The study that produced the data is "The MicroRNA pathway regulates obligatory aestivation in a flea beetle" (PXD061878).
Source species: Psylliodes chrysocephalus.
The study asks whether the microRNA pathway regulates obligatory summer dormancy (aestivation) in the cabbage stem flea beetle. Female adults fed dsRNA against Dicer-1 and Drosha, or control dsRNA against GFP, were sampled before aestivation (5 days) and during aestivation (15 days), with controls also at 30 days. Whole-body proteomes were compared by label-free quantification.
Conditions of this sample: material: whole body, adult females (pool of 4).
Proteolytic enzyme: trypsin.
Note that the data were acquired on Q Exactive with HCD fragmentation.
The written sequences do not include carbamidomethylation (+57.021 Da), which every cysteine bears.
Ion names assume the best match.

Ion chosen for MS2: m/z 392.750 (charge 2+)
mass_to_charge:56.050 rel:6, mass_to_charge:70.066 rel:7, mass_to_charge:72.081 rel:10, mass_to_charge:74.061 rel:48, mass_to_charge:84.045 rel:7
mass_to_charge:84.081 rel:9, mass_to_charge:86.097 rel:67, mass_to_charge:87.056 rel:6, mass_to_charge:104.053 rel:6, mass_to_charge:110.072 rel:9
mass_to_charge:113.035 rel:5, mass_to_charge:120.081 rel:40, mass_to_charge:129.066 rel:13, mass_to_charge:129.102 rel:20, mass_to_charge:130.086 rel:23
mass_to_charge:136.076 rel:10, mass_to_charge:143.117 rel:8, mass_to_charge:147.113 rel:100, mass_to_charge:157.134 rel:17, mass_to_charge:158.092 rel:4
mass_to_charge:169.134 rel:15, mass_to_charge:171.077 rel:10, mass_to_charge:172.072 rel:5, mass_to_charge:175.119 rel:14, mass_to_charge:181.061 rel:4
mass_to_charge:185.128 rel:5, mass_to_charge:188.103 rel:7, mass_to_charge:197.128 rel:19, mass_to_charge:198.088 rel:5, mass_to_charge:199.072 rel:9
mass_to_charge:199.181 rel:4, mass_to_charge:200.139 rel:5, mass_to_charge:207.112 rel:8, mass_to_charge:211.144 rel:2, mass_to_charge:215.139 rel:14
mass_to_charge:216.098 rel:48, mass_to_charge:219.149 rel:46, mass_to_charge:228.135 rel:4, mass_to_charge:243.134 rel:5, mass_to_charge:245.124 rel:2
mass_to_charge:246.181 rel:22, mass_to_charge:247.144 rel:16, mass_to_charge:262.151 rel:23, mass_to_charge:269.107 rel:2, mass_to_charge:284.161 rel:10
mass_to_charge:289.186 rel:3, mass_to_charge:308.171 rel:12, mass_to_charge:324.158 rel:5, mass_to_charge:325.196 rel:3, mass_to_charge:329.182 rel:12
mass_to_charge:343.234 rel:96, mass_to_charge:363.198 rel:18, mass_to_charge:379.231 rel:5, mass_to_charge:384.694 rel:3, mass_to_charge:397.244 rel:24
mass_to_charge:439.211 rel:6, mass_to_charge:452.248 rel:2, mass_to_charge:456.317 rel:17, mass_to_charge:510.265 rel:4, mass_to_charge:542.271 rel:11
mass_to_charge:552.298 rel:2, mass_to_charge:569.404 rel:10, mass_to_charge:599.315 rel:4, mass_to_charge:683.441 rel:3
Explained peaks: [(147.11, "y1"), (246.18, "y2"), (343.23, "y3"), (456.32, "y4"), (569.40, "y5"), (683.44, "y6"), (216.10, "b2"), (329.18, "b3"), (129.10, "y1-H2O"), (130.09, "y1-NH3"), (198.09, "b2-H2O"), (199.07, "b2-NH3"), (74.06, "a1"), (188.10, "a2"), (169.13, "internal PV-CO"), (197.13, "internal PV"), (200.14, "internal NL-CO"), (211.14, "internal IP"), (228.14, "internal NL"), (70.07, "immonium P"), (72.08, "immonium V"), (84.08, "immonium K-NH3"), (86.10, "immonium L/I"), (87.06, "immonium N")]
Peptide call: TNLIPVK 0.99
Modifications: none | Share of listed intensity explained: 59% | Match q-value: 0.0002 | Protein: non-specific serine/threonine protein kinase (PSYICH_LOCUS4557, A0A9P0CR31) | Neutral mass: 783.485 Da